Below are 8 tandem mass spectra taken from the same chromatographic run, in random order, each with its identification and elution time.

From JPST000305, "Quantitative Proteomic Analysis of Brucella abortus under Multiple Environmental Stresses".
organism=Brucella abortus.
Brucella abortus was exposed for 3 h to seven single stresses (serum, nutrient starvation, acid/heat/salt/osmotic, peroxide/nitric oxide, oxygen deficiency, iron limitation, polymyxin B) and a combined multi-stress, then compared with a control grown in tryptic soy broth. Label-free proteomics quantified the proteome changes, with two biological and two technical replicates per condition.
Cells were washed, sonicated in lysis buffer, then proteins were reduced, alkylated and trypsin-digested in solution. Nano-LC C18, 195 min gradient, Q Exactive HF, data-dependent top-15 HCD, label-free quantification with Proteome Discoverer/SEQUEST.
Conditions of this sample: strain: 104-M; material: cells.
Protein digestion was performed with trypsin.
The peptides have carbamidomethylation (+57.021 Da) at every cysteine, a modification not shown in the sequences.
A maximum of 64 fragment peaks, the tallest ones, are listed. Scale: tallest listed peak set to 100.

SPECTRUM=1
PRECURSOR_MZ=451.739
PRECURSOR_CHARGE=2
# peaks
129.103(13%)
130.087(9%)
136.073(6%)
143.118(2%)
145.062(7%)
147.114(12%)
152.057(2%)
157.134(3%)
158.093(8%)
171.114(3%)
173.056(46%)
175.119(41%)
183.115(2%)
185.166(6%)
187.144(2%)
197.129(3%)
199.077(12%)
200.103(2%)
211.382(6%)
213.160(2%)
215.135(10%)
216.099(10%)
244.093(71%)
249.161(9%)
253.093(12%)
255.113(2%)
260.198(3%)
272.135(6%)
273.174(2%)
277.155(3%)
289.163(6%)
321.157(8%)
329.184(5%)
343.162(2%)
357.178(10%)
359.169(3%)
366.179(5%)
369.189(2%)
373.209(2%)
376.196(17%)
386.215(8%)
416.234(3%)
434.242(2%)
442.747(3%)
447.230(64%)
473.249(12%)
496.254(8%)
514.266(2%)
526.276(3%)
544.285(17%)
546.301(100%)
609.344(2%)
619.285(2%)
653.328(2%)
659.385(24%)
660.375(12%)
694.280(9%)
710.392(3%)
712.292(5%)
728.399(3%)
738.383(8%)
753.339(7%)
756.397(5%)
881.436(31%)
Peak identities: 546.301: y(6); 244.093: b(3); 447.230: y(5); 173.056: b(2); 175.119: y(1); 659.385: y(7); 376.196: y(4); 216.099: a(3); 357.178: b(4); 158.093: y(1)-NH3; 145.062: a(2); 185.166: internal IV-CO; 289.163: y(3); 272.135: y(3)-NH3; 329.184: a(4); 359.169: y(4)-NH3; 171.114: internal VA; 653.328: b(8)-H2O; 213.160: internal IV; 143.118: internal VA-CO
Rank 1: DGAIVASGGR
Reliability: 0.99
Next best: none in contention
Elution time: 18.0 minutes

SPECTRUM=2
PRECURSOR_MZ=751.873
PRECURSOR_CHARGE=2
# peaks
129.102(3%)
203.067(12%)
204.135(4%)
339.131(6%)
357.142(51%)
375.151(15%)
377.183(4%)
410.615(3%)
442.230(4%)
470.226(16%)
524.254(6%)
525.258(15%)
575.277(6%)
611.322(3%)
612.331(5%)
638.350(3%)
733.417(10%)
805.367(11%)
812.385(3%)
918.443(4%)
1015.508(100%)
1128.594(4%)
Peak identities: 1015.508: y(10); 357.142: b(4)-H2O; 470.226: b(5)-H2O; 375.151: b(4); 203.067: b(2); 805.367: y(8); 575.277: y(6); 1128.594: y(11); 918.443: y(9); 204.135: y(2); 129.102: y(1)-H2O
Rank 1: DSATIPITEGENAGK
Reliability: 0.99
Next best: none in contention
Elution time: 36.7 minutes

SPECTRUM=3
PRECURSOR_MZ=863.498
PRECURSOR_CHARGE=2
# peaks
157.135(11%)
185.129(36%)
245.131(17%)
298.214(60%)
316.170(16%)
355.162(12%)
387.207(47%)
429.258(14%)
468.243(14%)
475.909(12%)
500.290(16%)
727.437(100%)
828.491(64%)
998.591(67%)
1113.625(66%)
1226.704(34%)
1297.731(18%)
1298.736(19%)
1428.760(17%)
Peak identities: 727.437: y(6); 998.591: y(9); 1113.625: y(10); 828.491: y(7); 298.214: b(3); 185.129: b(2); 1226.704: y(11); 1298.736: y(12) M+1; 1297.731: y(12); 245.131: internal IM; 1428.760: y(13); 316.170: internal IMA; 500.290: b(5); 429.258: b(4); 355.162: internal PEQ; 157.135: a(2)
Rank 1: ALIMALDGLTPEQILK
Reliability: 0.99
Next best: none in contention
Elution time: 74.7 minutes

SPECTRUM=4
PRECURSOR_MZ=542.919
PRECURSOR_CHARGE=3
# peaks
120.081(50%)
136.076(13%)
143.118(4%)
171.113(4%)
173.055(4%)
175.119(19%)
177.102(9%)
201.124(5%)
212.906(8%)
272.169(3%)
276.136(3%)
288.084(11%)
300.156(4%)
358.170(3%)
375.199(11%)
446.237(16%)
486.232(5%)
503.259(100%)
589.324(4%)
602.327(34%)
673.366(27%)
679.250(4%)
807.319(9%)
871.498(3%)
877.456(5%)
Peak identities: 503.259: y(5); 120.081: imm F; 602.327: y(6); 673.366: y(7); 175.119: y(1); 446.237: y(4); 136.076: imm Y; 375.199: y(3); 288.084: b(3); 807.319: b(8); 486.232: y(5)-NH3; 877.456: y(9); 143.118: internal AV-CO; 173.055: b(2); 171.113: internal AV; 300.156: internal DLA; 276.136: internal AGF; 358.170: y(3)-NH3
Rank 1: DGDYDLAGFAVGAAER
Reliability: 0.99
Next best: none in contention
Elution time: 60.7 minutes

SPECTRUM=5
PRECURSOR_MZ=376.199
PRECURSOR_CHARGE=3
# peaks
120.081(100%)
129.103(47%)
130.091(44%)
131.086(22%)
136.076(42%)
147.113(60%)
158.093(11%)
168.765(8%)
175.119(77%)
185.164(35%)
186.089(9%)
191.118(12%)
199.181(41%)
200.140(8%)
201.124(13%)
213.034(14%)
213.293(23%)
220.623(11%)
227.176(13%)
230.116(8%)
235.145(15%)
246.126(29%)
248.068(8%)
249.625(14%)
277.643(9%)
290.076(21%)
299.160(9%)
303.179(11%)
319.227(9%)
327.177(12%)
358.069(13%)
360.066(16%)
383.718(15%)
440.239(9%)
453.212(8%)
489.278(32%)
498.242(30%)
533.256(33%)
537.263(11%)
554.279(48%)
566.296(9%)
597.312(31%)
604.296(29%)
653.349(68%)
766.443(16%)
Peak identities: 175.119: y(1); 653.349: y(5); 554.279: y(4); 766.443: y(6); 383.718: y(6)²⁺; 327.177: y(5)²⁺; 303.179: y(2); 220.623: y(3)²⁺; 158.093: y(1)-NH3; 537.263: y(4)-NH3; 440.239: y(3); 277.643: y(4)²⁺; 248.068: b(2)
Rank 1: SCLLVNHQR
Reliability: 0.99
Next best: none in contention
Elution time: 19.5 minutes

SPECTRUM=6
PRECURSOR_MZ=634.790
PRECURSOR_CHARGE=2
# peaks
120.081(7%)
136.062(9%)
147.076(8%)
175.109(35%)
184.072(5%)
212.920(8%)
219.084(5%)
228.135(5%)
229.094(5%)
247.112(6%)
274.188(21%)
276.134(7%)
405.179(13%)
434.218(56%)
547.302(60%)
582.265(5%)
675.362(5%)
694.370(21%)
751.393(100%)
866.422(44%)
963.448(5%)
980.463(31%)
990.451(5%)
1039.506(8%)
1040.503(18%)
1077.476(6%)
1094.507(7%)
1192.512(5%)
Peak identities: 751.393: y(6); 547.302: y(4); 434.218: y(3); 866.422: y(7); 980.463: y(8); 694.370: y(5); 274.188: y(2); 147.076: a(2); 1094.507: y(9); 120.081: imm F; 1077.476: y(9)-NH3; 229.094: internal NN; 582.265: y(10)-H2O²⁺
Rank 1: SSNNDGFICVR
Reliability: 0.99
Next best: none in contention
Elution time: 39.0 minutes

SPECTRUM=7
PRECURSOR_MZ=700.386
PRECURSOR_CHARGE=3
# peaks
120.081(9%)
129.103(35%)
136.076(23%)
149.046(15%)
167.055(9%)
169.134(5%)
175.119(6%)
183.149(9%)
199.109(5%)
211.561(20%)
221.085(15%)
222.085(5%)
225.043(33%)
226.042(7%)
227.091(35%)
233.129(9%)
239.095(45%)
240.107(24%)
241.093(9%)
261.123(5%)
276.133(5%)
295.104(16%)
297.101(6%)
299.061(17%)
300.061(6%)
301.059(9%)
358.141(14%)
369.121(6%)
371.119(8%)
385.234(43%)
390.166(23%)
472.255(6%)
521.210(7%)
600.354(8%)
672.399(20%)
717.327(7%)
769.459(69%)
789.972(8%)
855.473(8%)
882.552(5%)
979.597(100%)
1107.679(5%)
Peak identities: 979.597: y(9); 769.459: y(7); 385.234: y(7)²⁺; 136.076: imm Y; 390.166: b(3); 672.399: y(6); 358.141: internal PEM; 120.081: imm F; 233.129: a(2); 789.972: y(14)²⁺; 600.354: internal PVFQK; 521.210: b(4); 717.327: b(6); 472.255: internal PVFQ; 175.119: y(1); 1107.679: y(10); 261.123: b(2); 882.552: y(8); 276.133: internal FQ
Rank 1: YPEMPVFQKPIPPSVLTR
Reliability: 0.99
Next best: none in contention
Elution time: 60.1 minutes

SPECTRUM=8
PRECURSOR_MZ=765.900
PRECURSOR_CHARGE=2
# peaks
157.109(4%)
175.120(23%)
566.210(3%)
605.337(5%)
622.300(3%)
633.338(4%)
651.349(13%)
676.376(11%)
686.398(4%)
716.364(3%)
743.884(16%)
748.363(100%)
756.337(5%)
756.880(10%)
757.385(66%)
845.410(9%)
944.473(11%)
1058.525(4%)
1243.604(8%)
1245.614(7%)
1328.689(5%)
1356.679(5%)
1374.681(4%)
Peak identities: 757.385: precursor-NH3²⁺; 175.120: y(1); 944.473: b(8); 756.880: precursor-H2O²⁺; 845.410: b(7); 1243.604: b(11); 1356.679: b(12); 1328.689: a(12); 686.398: y(6); 1058.525: b(9); 1374.681: y(12); 157.109: y(1)-H2O; 622.300: b(11)²⁺; 716.364: b(6)
Rank 1: RETTVEEVNNAIR
Reliability: 0.99
Next best: none in contention
Elution time: 34.4 minutes